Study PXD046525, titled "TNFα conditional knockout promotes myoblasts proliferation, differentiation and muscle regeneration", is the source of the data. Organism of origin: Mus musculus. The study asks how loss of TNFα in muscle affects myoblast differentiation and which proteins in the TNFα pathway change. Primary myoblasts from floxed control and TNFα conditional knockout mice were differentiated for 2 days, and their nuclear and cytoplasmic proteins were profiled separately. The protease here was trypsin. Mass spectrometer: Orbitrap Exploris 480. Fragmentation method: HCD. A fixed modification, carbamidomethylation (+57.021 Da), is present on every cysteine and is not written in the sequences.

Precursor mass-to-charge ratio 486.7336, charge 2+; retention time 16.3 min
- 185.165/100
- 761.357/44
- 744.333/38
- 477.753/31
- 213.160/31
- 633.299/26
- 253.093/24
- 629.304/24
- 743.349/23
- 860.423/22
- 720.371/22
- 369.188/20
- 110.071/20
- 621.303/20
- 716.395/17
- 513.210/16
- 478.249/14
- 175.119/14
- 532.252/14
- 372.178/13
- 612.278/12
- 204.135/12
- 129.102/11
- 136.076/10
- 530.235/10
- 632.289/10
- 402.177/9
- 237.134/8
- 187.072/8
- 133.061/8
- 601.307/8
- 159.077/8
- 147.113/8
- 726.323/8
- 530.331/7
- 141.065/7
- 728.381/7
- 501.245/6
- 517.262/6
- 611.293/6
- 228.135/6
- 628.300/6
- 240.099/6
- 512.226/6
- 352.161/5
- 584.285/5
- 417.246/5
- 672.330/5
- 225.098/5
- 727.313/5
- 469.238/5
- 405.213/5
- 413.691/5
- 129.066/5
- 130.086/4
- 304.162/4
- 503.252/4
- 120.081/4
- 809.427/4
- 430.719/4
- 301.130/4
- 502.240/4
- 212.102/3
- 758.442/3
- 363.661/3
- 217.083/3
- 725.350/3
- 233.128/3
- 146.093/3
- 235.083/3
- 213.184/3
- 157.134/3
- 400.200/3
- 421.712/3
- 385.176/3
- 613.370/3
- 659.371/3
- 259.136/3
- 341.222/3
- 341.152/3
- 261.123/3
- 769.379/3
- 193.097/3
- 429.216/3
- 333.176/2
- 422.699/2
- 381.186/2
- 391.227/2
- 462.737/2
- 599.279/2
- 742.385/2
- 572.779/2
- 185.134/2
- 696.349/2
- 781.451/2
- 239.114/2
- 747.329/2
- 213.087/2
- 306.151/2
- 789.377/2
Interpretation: DHVSLMDR
Reliability: 0.90
Modifications: none | Calculated monoisotopic mass: 971.4495 Da | Backbone bonds with an ion: 4 of 7 | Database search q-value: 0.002
Peak identities:
ion	m/z
immonium H	110.071
y(1)	175.119
a(2)	225.098
b(2)-H2O	235.083
b(2)	253.093
b(3)	352.161
y(7)++	429.216
y(5)	621.303
y(6)	720.371